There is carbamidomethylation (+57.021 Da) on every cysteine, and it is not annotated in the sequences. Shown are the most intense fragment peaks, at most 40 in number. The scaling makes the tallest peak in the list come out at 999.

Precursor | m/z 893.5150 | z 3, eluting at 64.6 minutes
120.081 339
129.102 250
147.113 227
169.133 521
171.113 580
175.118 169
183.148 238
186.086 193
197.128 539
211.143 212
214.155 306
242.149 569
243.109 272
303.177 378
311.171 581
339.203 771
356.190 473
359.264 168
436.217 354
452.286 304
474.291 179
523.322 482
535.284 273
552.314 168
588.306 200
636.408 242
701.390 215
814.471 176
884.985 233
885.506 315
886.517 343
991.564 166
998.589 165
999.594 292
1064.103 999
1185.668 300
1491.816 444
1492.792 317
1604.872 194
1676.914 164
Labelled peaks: y20(2+) = 1064.103; int(PLQ) = 339.203; int(NPV) = 311.171; b2 = 171.113; b3 = 242.149; int(PV) = 197.128; int(PV-28) = 169.133; int(PLQLA) = 523.322; b4 = 356.190; y14 = 1491.816; b5-17 = 436.217; imm(F) = 120.081; a3 = 214.155; int(PLQL) = 452.286; b6-17 = 535.284; int(GAN) = 243.109; y1-18 = 129.102; int(PLQLAI) = 636.408; int(PL-28) = 183.148; y1 = 147.113; int(PL) = 211.143; y15 = 1604.872; int(AN) = 186.086; y4 = 474.291; b6 = 552.314; y3 = 359.264; y9 = 991.564
What it could be:
  LGANPVPLQLAIGAEDKFTGVIDLVK | good, 90%
Modified residues: none | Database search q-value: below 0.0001 | Neutral mass: 2677.523 Da | Order not shown by the fragments: L1-G2, P5-V6, P7-A11, G13-K17, F18-I22, L24-V25

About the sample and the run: Digestion of the proteins employed trypsin. Instrument: Q Exactive, HCD.